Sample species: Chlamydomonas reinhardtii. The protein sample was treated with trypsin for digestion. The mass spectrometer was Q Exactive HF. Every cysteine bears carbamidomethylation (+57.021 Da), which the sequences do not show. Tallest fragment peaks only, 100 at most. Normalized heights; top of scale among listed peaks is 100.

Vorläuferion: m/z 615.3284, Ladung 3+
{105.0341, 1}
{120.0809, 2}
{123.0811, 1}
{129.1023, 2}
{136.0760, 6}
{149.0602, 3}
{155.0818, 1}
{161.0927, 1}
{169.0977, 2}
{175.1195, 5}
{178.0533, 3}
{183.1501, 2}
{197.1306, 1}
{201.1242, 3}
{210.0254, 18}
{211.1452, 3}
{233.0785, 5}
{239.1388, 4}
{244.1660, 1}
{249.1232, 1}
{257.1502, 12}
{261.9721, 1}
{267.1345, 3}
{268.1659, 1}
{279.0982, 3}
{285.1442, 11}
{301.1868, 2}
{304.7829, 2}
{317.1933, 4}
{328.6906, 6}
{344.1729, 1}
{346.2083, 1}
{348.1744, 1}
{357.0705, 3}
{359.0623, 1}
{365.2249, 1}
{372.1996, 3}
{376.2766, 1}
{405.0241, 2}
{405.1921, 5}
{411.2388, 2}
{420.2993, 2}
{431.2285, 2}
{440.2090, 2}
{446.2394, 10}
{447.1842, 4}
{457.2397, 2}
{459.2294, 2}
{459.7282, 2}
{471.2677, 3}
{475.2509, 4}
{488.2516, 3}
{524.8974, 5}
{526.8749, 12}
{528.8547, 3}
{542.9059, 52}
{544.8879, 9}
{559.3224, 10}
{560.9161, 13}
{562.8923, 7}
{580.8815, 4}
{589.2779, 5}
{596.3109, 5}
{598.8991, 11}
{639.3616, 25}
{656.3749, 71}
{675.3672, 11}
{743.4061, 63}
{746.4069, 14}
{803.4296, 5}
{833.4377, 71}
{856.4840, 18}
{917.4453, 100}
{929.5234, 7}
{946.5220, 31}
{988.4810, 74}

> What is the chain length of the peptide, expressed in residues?
Residues: 18.

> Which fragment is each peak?
imm Y (136.0760); internal PA (169.0977); y1 (175.1195); internal PL-CO (183.1501); internal VP (197.1306); internal LS (201.1242); internal PL (211.1452); internal VPA (268.1659); internal YD (279.0982); y3 (317.1933); y6++ (328.6906); b4 (372.1996); internal VPAY (431.2285); y4 (446.2394); b9++ (459.2294); b9++ iso1 (459.7282); b5 (471.2677); y5 (559.3224); b7 (639.3616); y6 (656.3749); y7 (743.4061); y8 (856.4840); b9 (917.4453); b10 (988.4810)

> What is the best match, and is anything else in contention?
GGTRVPAYDALSPLEAAR
Match confidence: secure

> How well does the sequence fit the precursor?
Compared with the calculated m/z (615.3269), the error amounts to +2.5 ppm.

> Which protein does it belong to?
protein-S-isoprenylcysteine alpha-carbonyl methylesterase (CHLRE_02g119100v5, A0A2K3E3I2), residues 409 to 426.

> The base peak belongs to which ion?
That peak, m/z 917.4453, is b9: the first 9 residues (GGTRVPAYD), charge 1+.

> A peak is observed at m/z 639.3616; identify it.
The peak at m/z 639.3616 is the ion b7, which here means the first 7 residues (GGTRVPA), charge 1+.